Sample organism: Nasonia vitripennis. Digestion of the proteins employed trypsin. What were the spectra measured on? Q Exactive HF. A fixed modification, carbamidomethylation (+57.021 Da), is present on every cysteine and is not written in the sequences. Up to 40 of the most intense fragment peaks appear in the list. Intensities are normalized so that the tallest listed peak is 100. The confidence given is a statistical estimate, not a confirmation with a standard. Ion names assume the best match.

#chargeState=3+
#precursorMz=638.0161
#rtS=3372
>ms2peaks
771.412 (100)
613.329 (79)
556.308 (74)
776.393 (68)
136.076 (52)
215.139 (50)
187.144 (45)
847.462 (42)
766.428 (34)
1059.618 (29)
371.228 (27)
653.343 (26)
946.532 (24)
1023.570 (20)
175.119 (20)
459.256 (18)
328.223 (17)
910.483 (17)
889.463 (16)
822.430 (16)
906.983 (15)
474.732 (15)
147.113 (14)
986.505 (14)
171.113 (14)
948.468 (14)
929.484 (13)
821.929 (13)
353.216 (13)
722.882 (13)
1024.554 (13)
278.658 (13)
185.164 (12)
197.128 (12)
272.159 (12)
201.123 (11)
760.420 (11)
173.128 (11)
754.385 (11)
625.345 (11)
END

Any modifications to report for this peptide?
No, nothing to report.

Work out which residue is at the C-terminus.
Lysine, written K.

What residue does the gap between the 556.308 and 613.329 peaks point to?
The residue mass of glycine (G) is 57.021, which matches the gap of 57.021.

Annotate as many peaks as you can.
y15^2+ 771.41 | y7 613.33 | y6 556.31 | y8 776.39 | immonium Y 136.08 | int IT 215.14 | int IT-CO 187.14 | b4 371.23 | int PPKGCL 653.34 | b10 1023.57 | y5 459.26 | b9 910.48 | y16^2+ iso1 822.43 | y18^2+ 906.98 | y1 147.11 | int GI 171.11 | y16^2+ 821.93 | b4-H2O 353.22 | y14^2+ 722.88 | y6^2+ 278.66 | int IT-H2O 197.13 | int GIT 272.16

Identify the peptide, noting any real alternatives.
1. VGITPPKGCLLYGPPGTGK (prob. 99%)

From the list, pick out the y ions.
y1, y5, y6, y7, y8, y14, y15, y16 and y18.